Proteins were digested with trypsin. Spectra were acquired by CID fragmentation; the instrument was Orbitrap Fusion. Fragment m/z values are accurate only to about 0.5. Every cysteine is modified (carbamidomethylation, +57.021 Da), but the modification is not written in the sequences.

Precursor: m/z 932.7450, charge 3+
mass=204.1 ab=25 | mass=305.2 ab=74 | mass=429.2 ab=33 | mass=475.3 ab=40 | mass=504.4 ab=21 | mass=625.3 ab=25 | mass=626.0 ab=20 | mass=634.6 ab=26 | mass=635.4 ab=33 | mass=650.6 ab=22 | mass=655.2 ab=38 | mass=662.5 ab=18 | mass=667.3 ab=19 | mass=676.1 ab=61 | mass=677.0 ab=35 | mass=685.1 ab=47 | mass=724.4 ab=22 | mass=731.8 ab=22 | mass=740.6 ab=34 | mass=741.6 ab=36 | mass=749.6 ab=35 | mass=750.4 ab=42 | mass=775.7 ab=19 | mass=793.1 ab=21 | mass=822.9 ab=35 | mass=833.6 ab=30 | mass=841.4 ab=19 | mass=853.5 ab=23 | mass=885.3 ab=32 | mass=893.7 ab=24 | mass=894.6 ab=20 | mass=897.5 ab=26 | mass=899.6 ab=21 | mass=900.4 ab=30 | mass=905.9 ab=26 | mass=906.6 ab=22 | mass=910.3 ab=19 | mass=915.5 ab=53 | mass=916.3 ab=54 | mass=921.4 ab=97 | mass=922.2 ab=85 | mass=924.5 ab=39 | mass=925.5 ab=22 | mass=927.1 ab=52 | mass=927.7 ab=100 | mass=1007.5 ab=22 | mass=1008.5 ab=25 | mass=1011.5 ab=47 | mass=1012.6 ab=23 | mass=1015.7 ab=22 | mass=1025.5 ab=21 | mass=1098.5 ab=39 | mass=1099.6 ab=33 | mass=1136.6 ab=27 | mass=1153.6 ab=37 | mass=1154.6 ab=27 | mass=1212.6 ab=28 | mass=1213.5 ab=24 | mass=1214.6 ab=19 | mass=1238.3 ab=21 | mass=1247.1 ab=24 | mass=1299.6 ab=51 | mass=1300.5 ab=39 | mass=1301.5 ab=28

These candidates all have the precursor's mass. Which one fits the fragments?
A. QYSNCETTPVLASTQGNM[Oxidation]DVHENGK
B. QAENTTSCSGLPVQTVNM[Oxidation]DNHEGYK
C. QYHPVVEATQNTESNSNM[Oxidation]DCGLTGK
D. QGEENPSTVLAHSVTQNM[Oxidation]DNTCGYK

The answer is C, QYHPVVEATQNTESNSNM[Oxidation]DCGLTGK. Tally of matched b and y ions: 2 for A, 2 for B, 23 for C and 5 for D.

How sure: almost certain, 99%
Matched peaks:
ion	m/z
y(2) +GK	204.1
y(3) +T	305.2
y(5) +GL	475.3
y(6) +C	635.4
y(7) +D	750.4
y(8) +M[Oxidation]	897.5
y(9) +N	1011.5
y(10) +S	1098.5
y(11) +N	1212.6
y(12) +S	1299.6
y(12)^2+	650.6
b(3) +QYH	429.2
b(5) +PV	625.3
b(6) +V	724.4
b(7) +E	853.5
b(8) +A	924.5
b(9) +T	1025.5
b(10) +Q	1153.6
b(11)^2+ +N	634.6
b(12)^2+ +T	685.1
b(13)^2+ +E	749.6
b(14)^2+ +S	793.1
b(16)^2+ +NS	893.7
b(9)-18	1007.5
b(9)-17	1008.5
b(15)-17^2+ or b(15)-18^2+	841.4
precursor-18^3+	927.1
b(8) 13C	925.5
y(9) 13C	1012.6
y(10) 13C	1099.6
b(10) 13C	1154.6
y(11) 13C	1213.5
y(12) 13C	1300.5